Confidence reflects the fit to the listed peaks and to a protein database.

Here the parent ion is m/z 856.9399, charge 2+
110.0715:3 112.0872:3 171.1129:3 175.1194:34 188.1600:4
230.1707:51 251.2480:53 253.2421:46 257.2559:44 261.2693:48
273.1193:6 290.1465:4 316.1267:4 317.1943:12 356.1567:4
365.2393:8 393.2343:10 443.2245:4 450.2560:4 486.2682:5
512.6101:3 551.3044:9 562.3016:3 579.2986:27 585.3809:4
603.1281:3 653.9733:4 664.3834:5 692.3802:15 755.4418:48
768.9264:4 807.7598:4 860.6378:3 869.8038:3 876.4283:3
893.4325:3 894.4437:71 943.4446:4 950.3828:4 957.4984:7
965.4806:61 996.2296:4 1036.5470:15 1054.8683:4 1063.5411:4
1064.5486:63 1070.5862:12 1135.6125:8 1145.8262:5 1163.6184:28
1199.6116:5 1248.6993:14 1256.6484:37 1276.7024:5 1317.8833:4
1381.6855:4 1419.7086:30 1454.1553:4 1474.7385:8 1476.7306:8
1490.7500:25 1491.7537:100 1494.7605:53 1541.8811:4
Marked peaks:
- b6, 894.4437
- b8, 1064.5486
- b7, 965.4806
- cleaved tag, 230.1707
- y7-CH4SO, 755.4418
- y12-CH4SO, 1256.6484
- y1, 175.1194
- b9, 1163.6184
- b3, 579.2986
- b4, 692.3802
- a8, 1036.5470
- a10, 1248.6993
- y10-CH4SO, 1070.5862
- b1, 393.2343
- a3, 551.3044
- a1, 365.2393
- y9-CH4SO, 957.4984
- y2-NH3, 273.1193
- y4-CH4SO, 486.2682
- a4, 664.3834
- b10, 1276.7024
- b2, 450.2560
- y2, 290.1465
- b6-H2O, 876.4283
- Imm-R-NH3, 112.0872
Best candidate: (+229.16)-YGELSDAVVIM(+15.99)DR
Confidence: 99%
Formula: C71[13C]4H122N17[15N]O25S
Theoretical neutral mass: 1711.8654 Da
Cleavages seen: 11 of 12
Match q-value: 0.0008
Species: Mytilus galloprovincialis
Measured neutral mass: 1711.865 Da

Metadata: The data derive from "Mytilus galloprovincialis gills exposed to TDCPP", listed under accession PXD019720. The sample is from Mytilus galloprovincialis. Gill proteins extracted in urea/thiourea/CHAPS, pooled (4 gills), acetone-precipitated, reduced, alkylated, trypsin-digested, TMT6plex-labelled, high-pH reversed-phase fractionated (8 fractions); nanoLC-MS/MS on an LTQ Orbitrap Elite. Recorded for this sample: run type: fraction series; material: gills; mixed conditions: control, solvent control (acetone) and TDCPP 10 µg/L at 7 and 28 days; extract: high pH reversed-phase peptide fraction; fraction: fraction 3. Protease used: trypsin. Instrument for these spectra: LTQ Orbitrap Elite.